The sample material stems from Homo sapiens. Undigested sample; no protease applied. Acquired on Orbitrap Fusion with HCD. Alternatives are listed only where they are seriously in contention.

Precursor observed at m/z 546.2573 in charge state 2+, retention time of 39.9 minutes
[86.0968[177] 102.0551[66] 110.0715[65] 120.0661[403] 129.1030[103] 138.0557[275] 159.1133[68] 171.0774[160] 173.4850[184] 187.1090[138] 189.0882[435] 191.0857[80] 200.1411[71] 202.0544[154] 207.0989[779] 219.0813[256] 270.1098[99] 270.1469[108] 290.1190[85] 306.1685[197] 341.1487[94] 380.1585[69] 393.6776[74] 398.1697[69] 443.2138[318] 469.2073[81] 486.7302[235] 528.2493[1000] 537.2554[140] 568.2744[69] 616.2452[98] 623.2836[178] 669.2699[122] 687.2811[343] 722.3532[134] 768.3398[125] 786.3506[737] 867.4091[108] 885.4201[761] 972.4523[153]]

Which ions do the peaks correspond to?
120.07 = y1, 207.10 = y2, 306.17 = y3, 219.08 = b2, 290.12 = b3, 616.25 = b7, 687.28 = b8, 786.35 = b9, 885.42 = b10, 972.45 = b11, 102.06 = y1-H2O, 189.09 = y2-H2O, 623.28 = b8-CH4SO, 669.27 = b8-H2O, 722.35 = b9-CH4SO, 768.34 = b9-H2O, 867.41 = b10-H2O, 191.09 = a2, 537.26 = p-H2O++, 159.11 = int(VS-CO), 187.11 = int(VS), 270.11 = int(GPD), 341.15 = int(AGPD)

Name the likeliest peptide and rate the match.
AM(+15.99)AGPDGAVVST (confident, 99%)